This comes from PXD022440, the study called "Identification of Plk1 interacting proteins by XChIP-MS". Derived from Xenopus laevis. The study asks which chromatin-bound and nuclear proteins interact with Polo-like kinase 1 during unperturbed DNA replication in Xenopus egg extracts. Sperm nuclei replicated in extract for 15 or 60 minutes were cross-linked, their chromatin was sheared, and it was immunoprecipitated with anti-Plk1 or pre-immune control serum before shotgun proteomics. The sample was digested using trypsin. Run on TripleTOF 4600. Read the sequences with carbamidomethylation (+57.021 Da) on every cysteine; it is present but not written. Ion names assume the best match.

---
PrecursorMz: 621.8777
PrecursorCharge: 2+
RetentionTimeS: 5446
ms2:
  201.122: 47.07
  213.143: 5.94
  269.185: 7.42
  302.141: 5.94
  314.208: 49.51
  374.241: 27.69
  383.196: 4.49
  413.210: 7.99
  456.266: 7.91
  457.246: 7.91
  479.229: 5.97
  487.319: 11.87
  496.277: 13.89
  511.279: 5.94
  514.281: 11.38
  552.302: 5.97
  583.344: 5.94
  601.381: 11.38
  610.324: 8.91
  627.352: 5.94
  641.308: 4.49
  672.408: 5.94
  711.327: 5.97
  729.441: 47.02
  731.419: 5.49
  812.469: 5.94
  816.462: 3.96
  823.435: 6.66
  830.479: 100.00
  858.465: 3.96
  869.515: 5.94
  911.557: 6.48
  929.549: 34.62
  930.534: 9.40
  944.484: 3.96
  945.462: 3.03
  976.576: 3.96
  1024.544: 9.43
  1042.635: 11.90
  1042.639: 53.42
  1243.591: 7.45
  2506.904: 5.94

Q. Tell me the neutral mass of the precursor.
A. The m/z less the proton mass (1.00728), all multiplied by 2, is 1241.741 Da.

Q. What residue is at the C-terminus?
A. It is lysine (K).

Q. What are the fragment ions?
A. 374.241 is y4, 672.408 is y7, 830.479 is y9, 929.549 is y10, 1042.635 is y11, 201.122 is b2, 314.208 is b3, 869.515 is b9, 812.469 is y9-H2O, 456.266 is y10-H2O++

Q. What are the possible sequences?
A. TVIVTGANIGIGK - firm, 99%

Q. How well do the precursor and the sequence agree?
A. Compared with the calculated m/z (621.8744), the error amounts to +5.2 ppm.

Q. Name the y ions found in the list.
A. y4, y7, y9, y10 and y11.

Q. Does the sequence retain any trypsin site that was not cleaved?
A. Missed sites: 0.

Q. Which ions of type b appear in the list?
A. b2, b3 and b9.